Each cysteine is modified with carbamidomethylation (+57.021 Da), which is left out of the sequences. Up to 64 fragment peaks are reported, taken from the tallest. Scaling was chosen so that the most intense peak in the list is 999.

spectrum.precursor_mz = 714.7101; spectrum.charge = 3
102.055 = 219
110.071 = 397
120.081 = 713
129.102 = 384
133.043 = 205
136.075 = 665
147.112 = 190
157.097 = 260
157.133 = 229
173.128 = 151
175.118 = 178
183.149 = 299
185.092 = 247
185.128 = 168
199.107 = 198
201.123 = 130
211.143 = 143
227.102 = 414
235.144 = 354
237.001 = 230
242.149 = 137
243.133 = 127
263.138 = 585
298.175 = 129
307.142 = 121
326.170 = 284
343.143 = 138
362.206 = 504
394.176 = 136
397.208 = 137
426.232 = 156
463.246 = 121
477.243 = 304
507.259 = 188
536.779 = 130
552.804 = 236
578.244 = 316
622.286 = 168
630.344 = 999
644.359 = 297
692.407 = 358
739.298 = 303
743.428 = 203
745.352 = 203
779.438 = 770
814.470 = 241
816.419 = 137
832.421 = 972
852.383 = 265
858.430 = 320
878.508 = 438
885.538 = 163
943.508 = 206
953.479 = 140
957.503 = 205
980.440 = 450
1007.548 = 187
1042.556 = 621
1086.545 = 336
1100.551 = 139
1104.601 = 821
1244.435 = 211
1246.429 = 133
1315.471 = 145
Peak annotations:
147.112 y1 +K
307.142 y2 +C
394.176 y3 +S
507.259 y4 +L
622.286 y5 +D
832.421 y7 +PL
1042.556 y9 +PI
185.092 b2 +SP
298.175 b3 +L
426.232 b4 +Q
816.419 b7 +IYN
953.479 b8 +H
477.243 b8^2
1100.551 b9 +F
129.102 y1-H2O
157.097 a2
326.170 PLD internal
110.071 imm H
120.081 imm F
133.043 imm C(cam)
136.075 imm Y
Ranking:
* SPLQIYNHFPIPLDLSCK - 0.99
Error: +4.9 ppm; Intensity explained: 35%; Backbone bonds with an ion: 12 of 17; Source protein: Vacuolar protein sorting-associated protein 13A-like (LOC116294988, A0A6P8HSY8)

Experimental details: Species of origin: Actinia fragacea. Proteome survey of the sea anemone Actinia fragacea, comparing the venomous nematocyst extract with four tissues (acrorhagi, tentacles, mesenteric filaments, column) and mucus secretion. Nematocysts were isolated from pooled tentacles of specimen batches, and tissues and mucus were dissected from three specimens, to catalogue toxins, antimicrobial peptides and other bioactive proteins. The sample: material: nematocysts; extract: SDT buffer protein extract, trypsin digest. The peptides come from proteins digested with trypsin. The measurements were made on Q Exactive HF.